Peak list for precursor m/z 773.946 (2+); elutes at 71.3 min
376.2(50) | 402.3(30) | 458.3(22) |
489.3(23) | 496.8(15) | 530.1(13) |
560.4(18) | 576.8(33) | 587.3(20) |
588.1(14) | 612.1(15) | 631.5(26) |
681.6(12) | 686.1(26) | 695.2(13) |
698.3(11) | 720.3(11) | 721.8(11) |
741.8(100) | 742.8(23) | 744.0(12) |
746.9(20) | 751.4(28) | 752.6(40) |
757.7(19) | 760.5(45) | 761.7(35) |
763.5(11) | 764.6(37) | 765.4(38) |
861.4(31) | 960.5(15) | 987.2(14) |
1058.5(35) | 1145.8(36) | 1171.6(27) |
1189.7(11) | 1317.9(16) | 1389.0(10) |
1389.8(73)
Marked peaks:
376.2: y1 +K[TMT6plex]
489.3: y2 +I
560.4: y3 +A
631.5: y4 +A
760.5: y5 +E
861.4: y6 +T
960.5: y7 +V
1145.8: y9 +GQ
402.3: b2 +[TMT6plex]-GD
587.3: b4 +GQ
1058.5: b9
1171.6: b10 +I
764.6: precursor-18^2+
Possible identities:
1. [TMT6plex]-GDGQVTEAAIK[TMT6plex] (very high, 99%)
Cleavages seen: 8 of 10; Protein: Uncharacterized protein (PAPYR_341, A0ABQ8UZ97); Position in protein: 526-536; Measured neutral mass: 1545.877 Da; Residues whose order the peaks leave open: G1-D2, G3-Q4

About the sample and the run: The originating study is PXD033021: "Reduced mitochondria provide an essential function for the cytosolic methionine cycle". Derived from Paratrimastix pyriformis. Sample details: material: cells; tmt channels: differential centrifugation subcellular fractions (LOPIT). Proteolytic enzyme: trypsin. Fragmentation was carried out by CID, with Orbitrap Fusion as the instrument. Fragment m/z values are accurate only to about 0.5.